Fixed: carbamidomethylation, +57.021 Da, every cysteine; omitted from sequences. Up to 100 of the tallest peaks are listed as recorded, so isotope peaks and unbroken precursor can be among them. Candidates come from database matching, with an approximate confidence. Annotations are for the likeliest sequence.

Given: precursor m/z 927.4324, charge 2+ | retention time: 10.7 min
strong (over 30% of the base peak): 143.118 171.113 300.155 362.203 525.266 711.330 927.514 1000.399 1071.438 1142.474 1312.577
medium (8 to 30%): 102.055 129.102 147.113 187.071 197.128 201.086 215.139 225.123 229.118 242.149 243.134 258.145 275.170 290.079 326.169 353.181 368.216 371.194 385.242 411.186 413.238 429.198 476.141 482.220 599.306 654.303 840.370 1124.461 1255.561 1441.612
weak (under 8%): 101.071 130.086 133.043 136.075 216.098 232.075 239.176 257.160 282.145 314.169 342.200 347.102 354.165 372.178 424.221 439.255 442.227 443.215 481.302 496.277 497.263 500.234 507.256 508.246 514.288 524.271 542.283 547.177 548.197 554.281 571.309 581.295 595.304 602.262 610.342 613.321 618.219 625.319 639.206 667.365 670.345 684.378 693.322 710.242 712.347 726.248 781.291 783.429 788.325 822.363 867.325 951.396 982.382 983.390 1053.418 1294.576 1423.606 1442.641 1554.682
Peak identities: [(147.113, "y1 +K"), (275.170, "y2 +Q"), (362.203, "y3 +S"), (525.266, "y4 +Y"), (654.303, "y5 +E"), (711.330, "y6 +G"), (840.370, "y7 +E"), (1000.399, "y8 +C"), (1071.438, "y9 +A"), (1142.474, "y10 +A"), (1255.561, "y11 +L"), (1312.577, "y12 +G"), (1441.612, "y13 +E"), (171.113, "b2 +AV"), (300.155, "b3 +E"), (413.238, "b4 +L"), (542.283, "b5 +E"), (599.306, "b6 +G"), (783.429, "b8 +LA"), (129.102, "y1-H2O"), (130.086, "y1-NH3"), (257.160, "y2-H2O"), (258.145, "y2-NH3"), (507.256, "y4-H2O"), (693.322, "y6-H2O"), (822.363, "y7-H2O"), (982.382, "y8-H2O"), (1053.418, "y9-H2O"), (1124.461, "y10-H2O"), (1294.576, "y12-H2O"), (1423.606, "y13-H2O"), (282.145, "b3-H2O"), (524.271, "b5-H2O"), (581.295, "b6-H2O"), (143.118, "a2"), (385.242, "a4"), (514.288, "a5"), (571.309, "a6"), (187.071, "internal EG"), (215.139, "internal EL-CO"), (216.098, "internal SQ"), (225.123, "internal EL-H2O"), (229.118, "internal VE"), (232.075, "internal AC"), (242.149, "internal GLA"), (243.134, "internal EL"), (290.079, "internal CE"), (342.200, "internal VEL"), (347.102, "internal CEG"), (354.165, "internal ELE-H2O"), (371.194, "internal EGLA"), (372.178, "internal ELE"), (429.198, "internal ELEG"), (476.141, "internal CEGE"), (101.071, "Q immonium"), (102.055, "E immonium"), (133.043, "C(cam) immonium"), (136.075, "Y immonium")]
Best match: AVELEGLAACEGEYSQK
ID confidence: confident
Modifications: only the fixed ones
Formula: C78H124N20O30S
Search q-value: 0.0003
Precursor neutral mass: 1852.850 Da

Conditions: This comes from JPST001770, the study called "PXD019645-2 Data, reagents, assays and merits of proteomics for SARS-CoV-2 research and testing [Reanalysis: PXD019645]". Protein digestion was performed with trypsin. The data come from Orbitrap Fusion Lumos.